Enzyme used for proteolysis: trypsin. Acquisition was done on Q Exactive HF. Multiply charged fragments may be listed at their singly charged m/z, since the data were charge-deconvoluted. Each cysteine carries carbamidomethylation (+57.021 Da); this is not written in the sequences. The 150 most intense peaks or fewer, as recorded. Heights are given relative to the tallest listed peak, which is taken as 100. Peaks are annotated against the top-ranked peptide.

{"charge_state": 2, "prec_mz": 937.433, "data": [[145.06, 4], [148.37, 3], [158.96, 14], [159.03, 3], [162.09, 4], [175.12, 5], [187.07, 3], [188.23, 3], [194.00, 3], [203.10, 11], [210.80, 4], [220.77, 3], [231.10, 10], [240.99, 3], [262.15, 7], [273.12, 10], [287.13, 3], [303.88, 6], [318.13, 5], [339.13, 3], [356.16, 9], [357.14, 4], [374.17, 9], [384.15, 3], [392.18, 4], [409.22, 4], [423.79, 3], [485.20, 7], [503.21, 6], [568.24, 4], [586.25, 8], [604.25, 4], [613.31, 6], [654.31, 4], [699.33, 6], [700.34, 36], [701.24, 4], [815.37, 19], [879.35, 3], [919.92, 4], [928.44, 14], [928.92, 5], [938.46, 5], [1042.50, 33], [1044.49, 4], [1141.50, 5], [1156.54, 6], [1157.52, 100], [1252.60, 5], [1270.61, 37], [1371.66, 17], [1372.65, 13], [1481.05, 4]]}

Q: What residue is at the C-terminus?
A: Arginine, symbol R.

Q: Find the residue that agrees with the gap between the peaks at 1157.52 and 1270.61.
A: Subtraction gives 113.09, which matches the residue mass of leucine or isoleucine (L/I) (113.08).

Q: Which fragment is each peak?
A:
| m/z | ion |
|---|---|
| 145.06 | int SG |
| 175.12 | y1 |
| 203.10 | a2 |
| 231.10 | b2 |
| 262.15 | y2 |
| 273.12 | int SGQ |
| 287.13 | int GQT |
| 318.13 | b3 |
| 357.14 | b4-H2O |
| 374.17 | int SGQT |
| 409.22 | y3 |
| 485.20 | b5-H2O |
| 503.21 | b5 |
| 586.25 | b6-H2O |
| 604.25 | b6 |
| 613.31 | y5 |
| 699.33 | b7-H2O |
| 700.34 | y6 |
| 815.37 | y7 |
| 928.44 | y8 |
| 928.92 | p-NH3²⁺ |
| 1042.50 | y9 |
| 1157.52 | y10 |
| 1252.60 | y11-H2O |
| 1270.61 | y11 |
| 1371.66 | y12 |

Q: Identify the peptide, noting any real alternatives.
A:
1) TESGQTIN(deam)NIDSGFFSR | 98%

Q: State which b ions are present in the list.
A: b2, b3, b5 and b6.

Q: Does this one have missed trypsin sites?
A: No site was missed.

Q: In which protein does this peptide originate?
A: Blue (type 1) copper domain-containing protein (NVIE_024190, A0A060HJE2), residues 232 to 248.

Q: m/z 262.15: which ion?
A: At m/z 262.15: y2, corresponding to the last 2 residues (SR), charge 1+.